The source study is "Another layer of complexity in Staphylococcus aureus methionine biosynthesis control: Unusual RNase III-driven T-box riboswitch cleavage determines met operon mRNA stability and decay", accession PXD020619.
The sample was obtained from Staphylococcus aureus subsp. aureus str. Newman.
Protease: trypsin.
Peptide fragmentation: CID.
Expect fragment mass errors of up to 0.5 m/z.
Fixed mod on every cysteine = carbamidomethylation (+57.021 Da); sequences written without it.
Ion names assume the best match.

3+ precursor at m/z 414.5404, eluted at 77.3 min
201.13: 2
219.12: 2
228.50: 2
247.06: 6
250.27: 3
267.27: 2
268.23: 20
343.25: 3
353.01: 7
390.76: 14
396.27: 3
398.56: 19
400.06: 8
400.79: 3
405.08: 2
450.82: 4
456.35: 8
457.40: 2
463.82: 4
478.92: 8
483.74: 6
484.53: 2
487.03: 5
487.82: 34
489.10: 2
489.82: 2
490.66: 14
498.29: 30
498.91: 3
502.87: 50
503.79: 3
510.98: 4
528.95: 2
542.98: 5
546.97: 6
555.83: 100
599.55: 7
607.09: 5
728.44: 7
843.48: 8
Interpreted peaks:
268.23: y2+ +LK[Label:13C(6)15N(2)]
498.29: y8++
555.83: y9++ +D
247.06: b2+ +MD
487.82: b8++
250.27: y2-H2O+
Putative peptide: MDFNTHLDLK[Label:13C(6)15N(2)]
Estimated confidence: 55%
Runners-up: nothing close